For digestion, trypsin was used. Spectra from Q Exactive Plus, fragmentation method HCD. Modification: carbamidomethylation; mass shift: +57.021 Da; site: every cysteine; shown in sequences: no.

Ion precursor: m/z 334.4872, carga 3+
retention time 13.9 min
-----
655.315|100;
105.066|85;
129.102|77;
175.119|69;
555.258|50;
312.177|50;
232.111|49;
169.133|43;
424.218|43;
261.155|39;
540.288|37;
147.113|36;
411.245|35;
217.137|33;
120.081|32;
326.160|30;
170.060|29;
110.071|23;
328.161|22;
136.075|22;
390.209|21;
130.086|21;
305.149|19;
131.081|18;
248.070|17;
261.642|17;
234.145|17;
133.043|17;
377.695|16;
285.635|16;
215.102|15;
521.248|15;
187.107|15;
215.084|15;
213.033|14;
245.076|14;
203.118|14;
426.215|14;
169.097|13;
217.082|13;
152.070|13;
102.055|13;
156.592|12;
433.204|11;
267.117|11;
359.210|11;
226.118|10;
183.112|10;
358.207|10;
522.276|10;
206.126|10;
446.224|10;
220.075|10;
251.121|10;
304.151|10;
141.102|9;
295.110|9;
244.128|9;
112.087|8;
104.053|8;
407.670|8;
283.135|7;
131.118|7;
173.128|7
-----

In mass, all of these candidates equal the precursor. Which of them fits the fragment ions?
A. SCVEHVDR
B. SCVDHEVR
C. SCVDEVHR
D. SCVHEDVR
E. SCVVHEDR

The answer is C, SCVDEVHR. A count of matched b and y ions gives 5 for A, 6 for B, 10 for C, 5 for D and 5 for E.

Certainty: 99%
Marked peaks: 102.055 = imm. E, 110.071 = imm. H, 112.087 = imm. R-NH3, 133.043 = imm. C(cam), 156.592 = y2++, 175.119 = y1, 206.126 = y3++, 220.075 = a2, 248.070 = b2, 261.642 = y4-H2O++, 312.177 = y2, 328.161 = y5++, 377.695 = y6++, 411.245 = y3, 522.276 = y4-H2O, 540.288 = y4, 655.315 = y5